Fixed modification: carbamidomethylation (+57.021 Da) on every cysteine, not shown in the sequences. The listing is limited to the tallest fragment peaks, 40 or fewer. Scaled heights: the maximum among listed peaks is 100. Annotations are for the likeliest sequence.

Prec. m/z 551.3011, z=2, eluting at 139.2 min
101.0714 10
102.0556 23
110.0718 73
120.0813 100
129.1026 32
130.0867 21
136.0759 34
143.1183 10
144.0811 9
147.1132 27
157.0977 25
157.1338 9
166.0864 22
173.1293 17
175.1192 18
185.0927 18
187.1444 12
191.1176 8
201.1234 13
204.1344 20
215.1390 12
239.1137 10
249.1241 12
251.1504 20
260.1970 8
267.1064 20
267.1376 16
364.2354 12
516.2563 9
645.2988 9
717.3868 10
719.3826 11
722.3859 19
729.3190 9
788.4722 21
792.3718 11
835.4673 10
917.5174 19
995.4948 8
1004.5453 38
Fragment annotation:
  147.1132 y_1 +K
  260.1970 y_2 +L
  788.4722 y_7
  917.5174 y_8 +E
  1004.5453 y_9 +S
  185.0927 b_2 +PS
  729.3190 b_7
  129.1026 y_1-H2O
  130.0867 y_1-NH3
  157.0977 a_2
  102.0556 imm E
Potential peptides:
1. PSEGLMNLLK (prob. 99%)
Mods: none; Mass error: -2.1 ppm; Share of listed intensity explained: 31%; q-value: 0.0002; Specificity: one end was not made by the enzyme; Residues the ladder does not order: G4-N7

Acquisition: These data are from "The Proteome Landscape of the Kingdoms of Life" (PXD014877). Sample conditions: organism: Gallus gallus; fraction: high-pH fraction 7. Peptides were generated by digestion with trypsin. Note that the data were acquired on Q Exactive with HCD fragmentation.